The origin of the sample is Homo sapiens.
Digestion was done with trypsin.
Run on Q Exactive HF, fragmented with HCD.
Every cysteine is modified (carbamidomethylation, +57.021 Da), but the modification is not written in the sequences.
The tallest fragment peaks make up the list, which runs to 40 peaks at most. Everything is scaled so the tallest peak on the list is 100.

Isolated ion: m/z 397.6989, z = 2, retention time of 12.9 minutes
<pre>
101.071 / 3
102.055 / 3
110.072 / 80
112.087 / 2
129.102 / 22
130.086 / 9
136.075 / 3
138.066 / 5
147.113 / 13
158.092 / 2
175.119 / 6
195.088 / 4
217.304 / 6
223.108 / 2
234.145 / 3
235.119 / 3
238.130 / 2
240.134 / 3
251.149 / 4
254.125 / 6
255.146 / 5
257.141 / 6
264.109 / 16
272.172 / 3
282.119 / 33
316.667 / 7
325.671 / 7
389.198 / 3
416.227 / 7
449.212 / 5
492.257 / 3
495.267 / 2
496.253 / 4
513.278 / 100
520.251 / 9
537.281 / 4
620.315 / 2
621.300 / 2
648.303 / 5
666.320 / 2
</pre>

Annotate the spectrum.
175.12 -> y1 +R, 272.17 -> y2 +P, 416.23 -> y4 +GS, 513.28 -> y5 +P, 257.14 -> y5^2, 325.67 -> y6^2 +H, 282.12 -> b3 +SGH, 158.09 -> y1-NH3, 255.15 -> y2-NH3, 495.27 -> y5-H2O, 496.25 -> y5-NH3, 316.67 -> y6-H2O^2, 264.11 -> b3-H2O, 254.13 -> a3, 195.09 -> int(GH), 235.12 -> int(HP), 110.07 -> imm. H, 112.09 -> imm. R-NH3

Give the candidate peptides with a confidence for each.
SGHPGSPR
Confidence in the match: 99%
Lower-ranked matches: none close

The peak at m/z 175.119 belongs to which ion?
Peak m/z 175.119 -> y1: the last residue (R), charge 1+.

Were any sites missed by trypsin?
The peptide contains none.